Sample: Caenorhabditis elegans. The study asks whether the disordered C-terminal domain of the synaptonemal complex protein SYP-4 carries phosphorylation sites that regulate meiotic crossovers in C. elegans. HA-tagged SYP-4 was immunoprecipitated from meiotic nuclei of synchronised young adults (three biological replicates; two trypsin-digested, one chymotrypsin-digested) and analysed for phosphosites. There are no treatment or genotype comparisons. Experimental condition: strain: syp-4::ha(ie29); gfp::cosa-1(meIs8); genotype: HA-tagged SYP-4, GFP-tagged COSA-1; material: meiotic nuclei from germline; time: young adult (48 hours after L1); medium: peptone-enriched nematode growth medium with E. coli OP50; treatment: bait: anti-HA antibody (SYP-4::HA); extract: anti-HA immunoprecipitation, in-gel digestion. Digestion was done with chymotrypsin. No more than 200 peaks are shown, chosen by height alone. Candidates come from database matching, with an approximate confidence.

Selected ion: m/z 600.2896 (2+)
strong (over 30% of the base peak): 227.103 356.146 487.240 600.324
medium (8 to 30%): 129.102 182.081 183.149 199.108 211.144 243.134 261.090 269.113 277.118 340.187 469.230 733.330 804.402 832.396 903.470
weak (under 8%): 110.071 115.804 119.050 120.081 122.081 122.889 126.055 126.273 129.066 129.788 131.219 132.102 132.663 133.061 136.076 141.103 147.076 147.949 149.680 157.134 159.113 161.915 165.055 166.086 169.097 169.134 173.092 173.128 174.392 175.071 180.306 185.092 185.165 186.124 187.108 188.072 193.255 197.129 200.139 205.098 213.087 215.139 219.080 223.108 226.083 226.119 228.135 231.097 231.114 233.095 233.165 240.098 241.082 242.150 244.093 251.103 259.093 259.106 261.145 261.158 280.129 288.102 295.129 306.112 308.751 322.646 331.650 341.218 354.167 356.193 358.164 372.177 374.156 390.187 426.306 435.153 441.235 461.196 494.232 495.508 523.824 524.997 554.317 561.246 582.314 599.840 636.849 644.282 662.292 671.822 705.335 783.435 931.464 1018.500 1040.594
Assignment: RSAMDTAVVSY (0.99)
Modified residues: none; Matched intensity: 23%; Bond coverage: 6 of 10; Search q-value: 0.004; From protein: U3 small nucleolar RNA-associated protein 15 homolog (CELE_Y23H5B.5, Q9N477); Taxon: Caenorhabditis elegans; Measured neutral mass: 1198.565 Da; Residues the ladder does not order: R1-D5
Fragment assignments: 136.076: immonium Y | 182.081: y1 | 251.103: y2-H2O | 269.113: y2 | 322.646: b6-H2O++ | 331.650: b6++ | 358.164: b7-H2O++ | 561.246: b5 | 644.282: b6-H2O | 662.292: b6 | 705.335: a7 | 733.330: b7 | 804.402: a8 | 832.396: b8 | 903.470: a9 | 931.464: b9 | 1018.500: b10